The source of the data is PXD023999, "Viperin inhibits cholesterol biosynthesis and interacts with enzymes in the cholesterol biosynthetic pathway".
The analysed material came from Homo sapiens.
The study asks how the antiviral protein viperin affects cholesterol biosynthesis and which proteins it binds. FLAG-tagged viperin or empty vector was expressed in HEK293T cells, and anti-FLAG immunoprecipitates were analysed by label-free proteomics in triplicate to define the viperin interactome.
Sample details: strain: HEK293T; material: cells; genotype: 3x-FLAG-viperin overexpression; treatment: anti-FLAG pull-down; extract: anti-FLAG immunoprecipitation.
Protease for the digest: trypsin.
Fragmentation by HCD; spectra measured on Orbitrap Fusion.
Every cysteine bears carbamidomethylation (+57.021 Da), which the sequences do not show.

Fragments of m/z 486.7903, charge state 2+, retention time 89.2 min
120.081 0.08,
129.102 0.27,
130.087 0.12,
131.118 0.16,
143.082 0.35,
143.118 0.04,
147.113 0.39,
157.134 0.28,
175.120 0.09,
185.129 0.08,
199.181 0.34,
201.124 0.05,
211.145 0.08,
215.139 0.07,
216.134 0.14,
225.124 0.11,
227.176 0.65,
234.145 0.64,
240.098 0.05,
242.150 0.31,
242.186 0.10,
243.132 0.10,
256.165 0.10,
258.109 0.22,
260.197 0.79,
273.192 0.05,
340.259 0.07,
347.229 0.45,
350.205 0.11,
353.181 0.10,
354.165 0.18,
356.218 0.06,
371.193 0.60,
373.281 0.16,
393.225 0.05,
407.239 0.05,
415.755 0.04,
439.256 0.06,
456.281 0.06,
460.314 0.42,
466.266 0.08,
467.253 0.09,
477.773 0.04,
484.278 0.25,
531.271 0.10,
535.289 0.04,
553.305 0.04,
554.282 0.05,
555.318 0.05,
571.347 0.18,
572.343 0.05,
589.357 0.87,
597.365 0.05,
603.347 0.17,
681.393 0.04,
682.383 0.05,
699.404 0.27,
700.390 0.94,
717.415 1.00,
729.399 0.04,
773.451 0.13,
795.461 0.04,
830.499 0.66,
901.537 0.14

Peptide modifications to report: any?
No, nothing to report.

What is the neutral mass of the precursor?
By the relation M = (m/z − 1.00728) × 2, M is 971.566 Da.

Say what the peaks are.
147.11 (y1), 234.15 (y2), 347.23 (y3), 460.31 (y4), 589.36 (y5), 717.42 (y6), 830.50 (y7), 415.76 (y7^2), 901.54 (y8), 143.08 (b2), 256.17 (b3), 129.10 (y1-18), 130.09 (y1-17), 216.13 (y2-18), 571.35 (y5-18), 699.40 (y6-18), 700.39 (y6-17), 350.21 (y6-18^2), 407.24 (y7-17^2), 157.13 (AL-28 internal), 185.13 (AL internal), 199.18 (LL-28 internal), 201.12 (LS internal), 215.14 (EL-28 internal), 225.12 (EL-18 internal), 227.18 (LL internal), 240.10 (QE-18 internal), 242.15 (LQ internal), 243.13 (EL internal), 258.11 (QE internal), 353.18 (LQE-18 internal), 356.22 (ELL internal), 371.19 (LQE internal), 484.28 (LQEL internal)

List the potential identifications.
* AALQELLSK	0.99

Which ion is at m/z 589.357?
The peak at m/z 589.357 is the ion y5, which here means the last 5 residues (ELLSK), charge 1+.

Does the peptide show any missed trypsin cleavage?
No.

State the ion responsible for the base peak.
The peak at m/z 717.415 comes from y6, that is, the last 6 residues (QELLSK), charge 1+.

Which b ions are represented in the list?
b2 and b3.